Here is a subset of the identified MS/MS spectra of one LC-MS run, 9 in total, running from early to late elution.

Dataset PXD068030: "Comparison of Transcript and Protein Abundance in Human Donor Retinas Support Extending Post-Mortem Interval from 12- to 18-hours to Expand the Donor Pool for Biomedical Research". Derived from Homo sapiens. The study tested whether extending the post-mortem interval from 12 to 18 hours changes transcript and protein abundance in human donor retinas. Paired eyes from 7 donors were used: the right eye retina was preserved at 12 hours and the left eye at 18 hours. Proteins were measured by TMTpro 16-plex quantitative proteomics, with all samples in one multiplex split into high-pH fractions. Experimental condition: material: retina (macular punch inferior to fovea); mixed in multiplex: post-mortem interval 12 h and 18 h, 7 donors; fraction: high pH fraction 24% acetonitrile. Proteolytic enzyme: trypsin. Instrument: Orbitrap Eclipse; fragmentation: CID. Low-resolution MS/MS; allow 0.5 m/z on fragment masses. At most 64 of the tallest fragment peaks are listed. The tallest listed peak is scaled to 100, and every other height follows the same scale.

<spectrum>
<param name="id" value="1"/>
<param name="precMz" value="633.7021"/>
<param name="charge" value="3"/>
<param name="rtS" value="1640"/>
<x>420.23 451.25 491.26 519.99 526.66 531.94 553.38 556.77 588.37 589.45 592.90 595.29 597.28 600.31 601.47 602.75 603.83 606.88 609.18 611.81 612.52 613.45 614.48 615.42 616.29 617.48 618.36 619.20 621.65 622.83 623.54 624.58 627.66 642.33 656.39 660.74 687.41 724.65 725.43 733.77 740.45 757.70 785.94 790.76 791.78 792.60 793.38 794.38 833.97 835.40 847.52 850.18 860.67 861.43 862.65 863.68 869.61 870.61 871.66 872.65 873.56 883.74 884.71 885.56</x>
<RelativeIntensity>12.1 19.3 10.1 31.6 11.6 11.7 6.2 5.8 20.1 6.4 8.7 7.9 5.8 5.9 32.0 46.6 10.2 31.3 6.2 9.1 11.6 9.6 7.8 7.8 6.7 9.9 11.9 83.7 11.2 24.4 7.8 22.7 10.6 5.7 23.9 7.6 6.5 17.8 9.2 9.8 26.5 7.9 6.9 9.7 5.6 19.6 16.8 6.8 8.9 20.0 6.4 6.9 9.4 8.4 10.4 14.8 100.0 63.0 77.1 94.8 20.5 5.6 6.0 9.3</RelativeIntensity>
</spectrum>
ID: [TMTpro]-DK[TMTpro]EAC[Carbamidomethyl]VHK[TMTpro] (confidence 0.90)
Ions assigned:
420.23: b1
451.25: y1
491.26: b3^2
588.37: y2
589.45: y2 M+1
606.88: b5^2
656.39: b6^2
687.41: y3
740.45: y7^2
847.52: y4

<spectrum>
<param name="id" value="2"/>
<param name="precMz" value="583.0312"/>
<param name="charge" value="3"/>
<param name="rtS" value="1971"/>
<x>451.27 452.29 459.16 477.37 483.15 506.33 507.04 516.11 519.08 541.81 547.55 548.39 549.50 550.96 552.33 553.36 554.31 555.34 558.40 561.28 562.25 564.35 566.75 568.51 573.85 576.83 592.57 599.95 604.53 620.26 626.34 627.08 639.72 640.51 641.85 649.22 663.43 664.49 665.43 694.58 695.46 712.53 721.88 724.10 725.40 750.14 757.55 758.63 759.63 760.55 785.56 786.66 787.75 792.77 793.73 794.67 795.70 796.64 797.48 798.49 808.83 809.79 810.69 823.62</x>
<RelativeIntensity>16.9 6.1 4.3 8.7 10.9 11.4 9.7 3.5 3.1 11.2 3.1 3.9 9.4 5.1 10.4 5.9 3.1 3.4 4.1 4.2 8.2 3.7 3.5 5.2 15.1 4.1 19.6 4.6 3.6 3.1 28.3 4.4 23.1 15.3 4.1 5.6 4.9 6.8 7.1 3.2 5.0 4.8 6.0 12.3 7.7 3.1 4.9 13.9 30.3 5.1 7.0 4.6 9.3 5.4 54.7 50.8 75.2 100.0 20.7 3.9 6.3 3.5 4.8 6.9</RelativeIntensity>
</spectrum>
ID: [TMTpro]-SK[TMTpro]EETLK[TMTpro] (confidence 0.90)
Ions assigned:
451.27: y1
452.29: y1 M+1
477.37: b3^2
541.81: b4^2
564.35: y2
592.57: b5^2
665.43: y3
796.64: a2

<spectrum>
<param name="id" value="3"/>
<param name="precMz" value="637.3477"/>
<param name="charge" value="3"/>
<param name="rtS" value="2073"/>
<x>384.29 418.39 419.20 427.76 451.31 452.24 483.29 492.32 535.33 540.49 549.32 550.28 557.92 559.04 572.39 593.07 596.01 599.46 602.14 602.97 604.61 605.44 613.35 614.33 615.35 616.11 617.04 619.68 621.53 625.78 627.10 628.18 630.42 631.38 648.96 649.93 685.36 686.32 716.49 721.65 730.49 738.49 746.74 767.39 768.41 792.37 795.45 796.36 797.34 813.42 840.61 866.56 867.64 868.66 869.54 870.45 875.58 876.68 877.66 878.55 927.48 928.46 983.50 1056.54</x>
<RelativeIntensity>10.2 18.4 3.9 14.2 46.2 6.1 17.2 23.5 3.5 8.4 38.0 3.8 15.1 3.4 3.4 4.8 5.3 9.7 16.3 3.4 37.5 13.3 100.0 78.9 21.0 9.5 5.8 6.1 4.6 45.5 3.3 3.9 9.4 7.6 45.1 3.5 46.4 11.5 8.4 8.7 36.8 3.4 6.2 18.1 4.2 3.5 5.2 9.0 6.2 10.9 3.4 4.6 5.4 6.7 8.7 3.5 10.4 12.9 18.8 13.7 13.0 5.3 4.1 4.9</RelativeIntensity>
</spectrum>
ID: [TMTpro]-LPDHSENQAYK[TMTpro] (confidence 0.99)
Ions assigned:
384.29: b4^2
418.39: b1
419.20: b1 M+1
427.76: b5^2 or y8^3
451.31: y1
452.24: y1 M+1
483.29: b6-18^2
492.32: b6^2
540.49: b7-18^2
549.32: b7^2
572.39: y7^2
613.35: b8^2
614.33: y2
615.35: y2 M+1
630.42: b3
648.96: b9^2
685.36: y3
686.32: y3 M+1
730.49: b10^2
746.74: y10^2
767.39: b4
768.41: b4 M+1
795.45: y4-18
813.42: y4
927.48: y5
928.46: y5 M+1
983.50: b6
1056.54: y6

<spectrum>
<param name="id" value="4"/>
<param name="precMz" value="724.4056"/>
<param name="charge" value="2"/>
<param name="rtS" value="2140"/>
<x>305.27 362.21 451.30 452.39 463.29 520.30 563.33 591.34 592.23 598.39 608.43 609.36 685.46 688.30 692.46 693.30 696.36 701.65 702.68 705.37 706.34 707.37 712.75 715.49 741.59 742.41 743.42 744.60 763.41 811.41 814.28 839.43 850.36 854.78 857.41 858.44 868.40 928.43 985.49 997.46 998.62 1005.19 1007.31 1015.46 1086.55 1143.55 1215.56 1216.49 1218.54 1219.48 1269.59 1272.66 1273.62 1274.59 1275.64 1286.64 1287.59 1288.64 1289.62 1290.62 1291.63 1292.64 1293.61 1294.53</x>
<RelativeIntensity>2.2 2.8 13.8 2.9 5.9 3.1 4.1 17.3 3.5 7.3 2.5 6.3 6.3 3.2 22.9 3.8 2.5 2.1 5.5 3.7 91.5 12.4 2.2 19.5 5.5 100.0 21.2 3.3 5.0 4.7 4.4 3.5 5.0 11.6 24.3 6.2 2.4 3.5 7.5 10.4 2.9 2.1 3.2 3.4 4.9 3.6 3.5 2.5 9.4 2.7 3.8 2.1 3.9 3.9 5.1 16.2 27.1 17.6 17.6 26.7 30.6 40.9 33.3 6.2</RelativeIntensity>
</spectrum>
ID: [TMTpro]-GAFSNSEK[TMTpro] (confidence 0.85) or none of these (confidence 0.15)
Ions assigned:
362.21: b1
451.30: y1
452.39: y1 M+1
715.49: prec-18^2
997.46: b7
1015.46: y6
1086.55: y7

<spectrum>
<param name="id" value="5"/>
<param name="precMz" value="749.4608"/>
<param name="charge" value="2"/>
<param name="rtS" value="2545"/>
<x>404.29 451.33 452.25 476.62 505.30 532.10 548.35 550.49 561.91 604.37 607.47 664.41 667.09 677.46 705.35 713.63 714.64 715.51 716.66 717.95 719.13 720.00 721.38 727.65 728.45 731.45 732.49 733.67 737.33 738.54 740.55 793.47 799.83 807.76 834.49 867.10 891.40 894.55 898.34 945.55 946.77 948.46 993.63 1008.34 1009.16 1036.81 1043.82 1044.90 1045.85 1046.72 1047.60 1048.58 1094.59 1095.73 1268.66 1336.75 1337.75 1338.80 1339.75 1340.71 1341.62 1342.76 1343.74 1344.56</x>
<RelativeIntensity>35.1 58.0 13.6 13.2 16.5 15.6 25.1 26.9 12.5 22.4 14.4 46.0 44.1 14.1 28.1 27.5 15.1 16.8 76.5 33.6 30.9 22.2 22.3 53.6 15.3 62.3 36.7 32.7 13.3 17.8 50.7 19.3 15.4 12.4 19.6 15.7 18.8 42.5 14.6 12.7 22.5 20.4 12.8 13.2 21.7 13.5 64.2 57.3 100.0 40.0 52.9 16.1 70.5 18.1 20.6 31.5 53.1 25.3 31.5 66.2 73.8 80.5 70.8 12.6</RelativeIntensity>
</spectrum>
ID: [TMTpro]-VTVTEGGVK[TMTpro] (confidence 0.99)
Ions assigned:
404.29: b1
451.33: y1
452.25: y1 M+1
505.30: b2
550.49: y2
604.37: b3
607.47: y3
664.41: y4
677.46: a4
705.35: b4
740.55: prec-18^2
793.47: y5
834.49: b5
891.40: b6
894.55: y6
948.46: b7
993.63: y7
1047.60: b8
1048.58: b8 M+1
1094.59: y8
1095.73: y8 M+1

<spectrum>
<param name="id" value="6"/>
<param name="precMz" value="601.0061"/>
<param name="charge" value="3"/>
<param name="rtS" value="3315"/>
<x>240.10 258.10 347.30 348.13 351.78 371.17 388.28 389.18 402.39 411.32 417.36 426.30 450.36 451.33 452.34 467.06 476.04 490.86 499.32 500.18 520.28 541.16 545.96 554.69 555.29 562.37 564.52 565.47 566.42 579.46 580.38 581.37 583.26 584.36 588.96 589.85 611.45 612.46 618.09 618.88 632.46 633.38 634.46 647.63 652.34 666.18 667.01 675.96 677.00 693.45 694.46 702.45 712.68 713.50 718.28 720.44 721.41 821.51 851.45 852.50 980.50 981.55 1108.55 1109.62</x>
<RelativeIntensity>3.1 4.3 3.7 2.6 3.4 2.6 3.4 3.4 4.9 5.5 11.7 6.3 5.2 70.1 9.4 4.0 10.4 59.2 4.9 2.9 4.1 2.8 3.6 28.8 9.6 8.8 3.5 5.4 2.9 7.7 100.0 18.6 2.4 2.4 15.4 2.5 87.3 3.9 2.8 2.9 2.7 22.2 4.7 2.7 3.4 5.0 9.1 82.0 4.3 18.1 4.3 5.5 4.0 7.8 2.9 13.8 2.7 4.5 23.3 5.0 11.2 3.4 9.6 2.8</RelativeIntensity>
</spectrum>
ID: [TMTpro]-SQISMEQLEK[TMTpro] (confidence 0.99)
Ions assigned:
417.36: b5-18^2
426.30: b5^2
451.33: y1
452.34: y1 M+1
476.04: y5^2
490.86: b6^2
520.28: b2
554.69: b7^2
562.37: y2-18
580.38: y2
581.37: y2 M+1
611.45: b8^2
633.38: b3
634.46: b3 M+1
667.01: b9-18^2
675.96: b9^2
693.45: y3
694.46: y3 M+1
702.45: b4-18
720.44: b4
721.41: b4 M+1
821.51: y4
851.45: b5
852.50: b5 M+1
980.50: b6
981.55: b6 M+1
1108.55: b7
1109.62: b7 M+1

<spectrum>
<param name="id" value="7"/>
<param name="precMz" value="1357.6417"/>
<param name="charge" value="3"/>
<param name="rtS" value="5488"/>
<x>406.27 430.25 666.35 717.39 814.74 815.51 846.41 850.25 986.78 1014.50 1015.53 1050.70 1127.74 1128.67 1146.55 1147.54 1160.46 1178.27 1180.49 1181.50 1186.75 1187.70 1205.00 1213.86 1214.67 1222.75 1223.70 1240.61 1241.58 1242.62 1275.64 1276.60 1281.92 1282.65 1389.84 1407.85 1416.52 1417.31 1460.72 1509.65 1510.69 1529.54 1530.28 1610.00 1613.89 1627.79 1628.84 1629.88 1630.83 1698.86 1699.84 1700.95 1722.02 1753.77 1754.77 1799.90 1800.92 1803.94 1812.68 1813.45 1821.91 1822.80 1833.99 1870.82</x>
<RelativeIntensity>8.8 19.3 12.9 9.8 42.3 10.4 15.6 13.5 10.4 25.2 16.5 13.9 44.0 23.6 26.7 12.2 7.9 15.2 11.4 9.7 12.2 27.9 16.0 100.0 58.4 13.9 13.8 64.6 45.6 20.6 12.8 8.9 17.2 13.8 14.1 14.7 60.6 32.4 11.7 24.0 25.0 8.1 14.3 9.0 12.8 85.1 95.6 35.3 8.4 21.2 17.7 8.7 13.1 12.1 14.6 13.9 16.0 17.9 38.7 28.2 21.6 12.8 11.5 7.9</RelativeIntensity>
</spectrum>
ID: [TMTpro]-TPYSTC[Carbamidomethyl]PEPGDPFGSMATATAPAALEGGWESSLPASR (confidence 0.90)
Ions assigned:
406.27: b1
430.25: y4
666.35: b3
717.39: y7
814.74: y16^2
846.41: y8
986.78: y20^2
1014.50: b6
1050.70: b17^2
1127.74: b19-18^2
1146.55: y11
1147.54: y11 M+1
1178.27: b20-18^2
1213.86: b21-18^2
1222.75: b21^2
1240.61: b8
1241.58: b8 M+1
1275.64: y12
1276.60: y12 M+1
1281.92: y26^2
1389.84: b25-18^2
1416.52: y29^2
1509.65: b11
1510.69: b11 M+1
1529.54: y31^2
1627.79: y16
1628.84: y16 M+1
1698.86: y17
1699.84: y17 M+1
1753.77: b13
1754.77: b13 M+1
1799.90: y18
1800.92: y18 M+1
1812.68: b33-18^2
1870.82: y19

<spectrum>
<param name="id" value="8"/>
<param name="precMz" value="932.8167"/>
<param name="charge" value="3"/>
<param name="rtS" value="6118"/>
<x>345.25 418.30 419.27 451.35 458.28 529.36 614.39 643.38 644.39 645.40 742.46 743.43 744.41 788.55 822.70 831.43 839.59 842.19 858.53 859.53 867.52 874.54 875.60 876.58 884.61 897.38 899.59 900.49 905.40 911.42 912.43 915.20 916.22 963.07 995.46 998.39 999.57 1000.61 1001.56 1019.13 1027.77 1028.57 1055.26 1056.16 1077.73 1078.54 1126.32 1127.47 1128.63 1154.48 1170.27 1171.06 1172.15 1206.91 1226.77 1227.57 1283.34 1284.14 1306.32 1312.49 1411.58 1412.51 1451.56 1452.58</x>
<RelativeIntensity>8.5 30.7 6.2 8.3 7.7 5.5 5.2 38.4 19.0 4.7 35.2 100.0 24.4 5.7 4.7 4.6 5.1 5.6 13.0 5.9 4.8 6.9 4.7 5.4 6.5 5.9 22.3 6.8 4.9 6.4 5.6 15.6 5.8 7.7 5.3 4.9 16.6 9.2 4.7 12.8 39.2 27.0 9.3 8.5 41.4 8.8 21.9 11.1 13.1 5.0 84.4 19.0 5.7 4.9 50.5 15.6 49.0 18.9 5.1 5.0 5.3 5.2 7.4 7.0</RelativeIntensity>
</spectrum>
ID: [TMTpro]-LPEVPPSEEEEQEAWVNALLGR (confidence 0.99)
Ions assigned:
345.25: y3
418.30: b1
419.27: b1 M+1
458.28: y4
529.36: y5
643.38: y6
742.46: y7
743.43: b4
744.41: b4 M+1
899.59: b13^2
911.42: y8-17
999.57: y9
1000.61: y9 M+1
1019.13: b15-18^2 or y18-17^2
1027.77: y18^2
1077.73: b16^2
1128.63: y10
1170.27: b18^2
1226.77: b19^2
1283.34: b20^2
1411.58: b10
1412.51: b10 M+1

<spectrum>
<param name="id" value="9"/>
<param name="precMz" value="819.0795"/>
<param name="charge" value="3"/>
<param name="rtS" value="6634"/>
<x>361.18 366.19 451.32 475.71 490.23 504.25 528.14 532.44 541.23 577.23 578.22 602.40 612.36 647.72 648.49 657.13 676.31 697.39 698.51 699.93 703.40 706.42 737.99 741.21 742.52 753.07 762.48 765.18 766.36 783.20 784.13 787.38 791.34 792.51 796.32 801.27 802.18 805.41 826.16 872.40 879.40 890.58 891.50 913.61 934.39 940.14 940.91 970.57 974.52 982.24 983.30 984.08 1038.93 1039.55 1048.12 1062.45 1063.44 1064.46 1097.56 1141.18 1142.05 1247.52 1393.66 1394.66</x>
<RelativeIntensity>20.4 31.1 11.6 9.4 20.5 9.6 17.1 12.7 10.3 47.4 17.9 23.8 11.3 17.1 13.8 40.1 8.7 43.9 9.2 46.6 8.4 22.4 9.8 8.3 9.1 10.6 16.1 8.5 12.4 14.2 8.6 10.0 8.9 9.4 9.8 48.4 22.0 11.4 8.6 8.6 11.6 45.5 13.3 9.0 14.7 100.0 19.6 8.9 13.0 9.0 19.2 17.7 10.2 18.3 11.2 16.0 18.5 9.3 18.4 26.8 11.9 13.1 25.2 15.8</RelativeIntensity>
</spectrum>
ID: [TMTpro]-FLQQELC[Carbamidomethyl]AVQEEVSEWR (confidence 0.90)
Ions assigned:
361.18: y2
490.23: y3
577.23: y4
578.22: y4 M+1
647.72: b8^2
676.31: y5
697.39: b9^2
787.38: y6-18
805.41: y6
826.16: b11^2
890.58: b12^2
934.39: y7
940.14: b13^2
974.52: b14-18^2
1038.93: b15-18^2
1048.12: b15^2
1062.45: y8
1141.18: b16^2
1393.66: b9
1394.66: b9 M+1